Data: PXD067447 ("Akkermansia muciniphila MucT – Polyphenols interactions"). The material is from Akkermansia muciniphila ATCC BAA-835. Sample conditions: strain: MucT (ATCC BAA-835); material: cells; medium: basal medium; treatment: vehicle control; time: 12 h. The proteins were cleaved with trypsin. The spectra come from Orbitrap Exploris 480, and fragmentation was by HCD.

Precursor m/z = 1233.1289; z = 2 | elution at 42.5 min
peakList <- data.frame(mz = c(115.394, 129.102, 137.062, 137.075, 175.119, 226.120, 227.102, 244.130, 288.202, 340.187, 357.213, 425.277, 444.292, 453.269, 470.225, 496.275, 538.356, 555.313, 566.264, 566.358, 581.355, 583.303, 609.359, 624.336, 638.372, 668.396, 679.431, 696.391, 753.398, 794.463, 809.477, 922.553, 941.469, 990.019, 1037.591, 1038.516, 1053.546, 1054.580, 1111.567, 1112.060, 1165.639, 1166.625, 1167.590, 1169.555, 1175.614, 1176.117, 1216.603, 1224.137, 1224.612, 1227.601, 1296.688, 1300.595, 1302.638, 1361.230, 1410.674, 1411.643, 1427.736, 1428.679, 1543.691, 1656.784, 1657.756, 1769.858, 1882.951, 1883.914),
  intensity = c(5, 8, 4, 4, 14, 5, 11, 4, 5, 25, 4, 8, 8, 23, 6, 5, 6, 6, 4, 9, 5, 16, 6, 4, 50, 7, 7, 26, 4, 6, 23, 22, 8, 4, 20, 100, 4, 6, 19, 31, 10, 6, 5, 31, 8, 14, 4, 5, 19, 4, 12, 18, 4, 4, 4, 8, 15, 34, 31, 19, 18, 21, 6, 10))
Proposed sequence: DKPELILLDQMMPGMDGHGVLR (0.99)
Mods: none
Theoretical neutral mass: 2464.2277 Da
Mass error: +6.3 ppm
Intensity explained: 85%
Backbone bonds with an ion: 18 of 21
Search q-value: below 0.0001
Protein: Two component transcriptional regulator, winged helix family (Amuc_1110, B2UR51)
Observed mass: 2464.243 Da
Matched peaks:
175.12 y1
226.12 b2-H2O
227.10 b2-NH3
244.13 b2
288.20 y2
340.19 internal PEL
444.29 y4
453.27 internal PELI
470.23 b4
555.31 a5
566.36 internal PELIL
581.36 y5
583.30 b5
638.37 y6
668.40 a6
696.39 b6
753.40 y7
809.48 b7
922.55 b8
941.47 y9
990.02 y18-NH3²⁺
1037.59 b9
1038.52 y10
1111.57 y20²⁺
1112.06 y20²⁺ isotope
1165.64 b10
1166.63 y21-H2O²⁺
1169.56 y11
1175.61 y21²⁺
1176.12 y21²⁺ isotope
1224.14 prec-H2O²⁺
1224.61 prec-NH3²⁺
1296.69 b11
1300.60 y12
1410.67 b12-NH3
1411.64 y13-NH3
1427.74 b12
1428.68 y13
1543.69 y14
1656.78 y15
1769.86 y16
1882.95 y17